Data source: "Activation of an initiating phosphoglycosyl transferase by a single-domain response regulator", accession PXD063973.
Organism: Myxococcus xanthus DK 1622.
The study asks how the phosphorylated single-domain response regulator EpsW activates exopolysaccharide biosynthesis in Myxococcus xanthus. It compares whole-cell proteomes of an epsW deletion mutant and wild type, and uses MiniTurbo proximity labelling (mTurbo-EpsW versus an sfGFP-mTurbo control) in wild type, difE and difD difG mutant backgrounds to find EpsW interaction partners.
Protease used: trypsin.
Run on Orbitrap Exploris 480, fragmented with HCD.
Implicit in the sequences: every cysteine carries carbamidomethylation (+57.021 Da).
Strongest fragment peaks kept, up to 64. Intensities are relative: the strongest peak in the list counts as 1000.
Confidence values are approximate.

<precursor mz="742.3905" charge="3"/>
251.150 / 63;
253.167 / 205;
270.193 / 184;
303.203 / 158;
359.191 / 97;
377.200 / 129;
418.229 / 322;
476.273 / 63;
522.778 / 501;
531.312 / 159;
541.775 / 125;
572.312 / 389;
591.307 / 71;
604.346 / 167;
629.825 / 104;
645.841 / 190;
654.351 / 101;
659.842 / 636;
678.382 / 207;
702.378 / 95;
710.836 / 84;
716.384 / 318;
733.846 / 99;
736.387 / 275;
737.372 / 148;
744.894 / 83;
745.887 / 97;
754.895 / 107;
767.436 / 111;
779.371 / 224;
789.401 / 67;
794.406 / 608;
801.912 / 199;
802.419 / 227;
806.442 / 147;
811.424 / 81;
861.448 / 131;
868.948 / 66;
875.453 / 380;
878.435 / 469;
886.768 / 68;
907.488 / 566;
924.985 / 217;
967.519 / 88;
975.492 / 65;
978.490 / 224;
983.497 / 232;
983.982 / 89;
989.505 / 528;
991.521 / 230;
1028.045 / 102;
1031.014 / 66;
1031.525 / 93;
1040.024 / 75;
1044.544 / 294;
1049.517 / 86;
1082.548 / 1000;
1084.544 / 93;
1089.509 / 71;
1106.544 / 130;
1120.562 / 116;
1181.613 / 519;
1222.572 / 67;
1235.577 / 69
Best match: LRPGTELAEDVHLGNFVETK (99%)
Theoretical neutral mass: 2224.1488 Da | Backbone bonds with an ion: 14 of 19 | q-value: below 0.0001 | From protein: Bifunctional protein GlmU (glmU, Q1DCI1) | Protein's organism: Myxococcus xanthus | Neutral mass: 2224.150 Da | Stretches of unproven order: L1-R2, P3-E6, A8-E9
Fragment assignments:
377.200  y3
476.273  y4
737.372  y6
794.406  y7
907.488  y8
1044.544  y9
522.778  y9++
572.312  y10++
629.825  y11++
978.490  y18++
270.193  b2
654.351  b6
767.436  b7
967.519  b9
1082.548  b10
541.775  b10++
1181.613  b11
591.307  b11++
659.842  b12++
716.384  b13++
744.894  b14++
801.912  b15++
875.453  b16++
924.985  b17++
989.505  b18++
1040.024  b19++
359.191  y3-H2O
253.167  b2-NH3
1031.014  b19-H2O++
1031.525  b19-NH3++
736.387  precursor-H2O+++
251.150  HL internal
802.419  b15++ iso1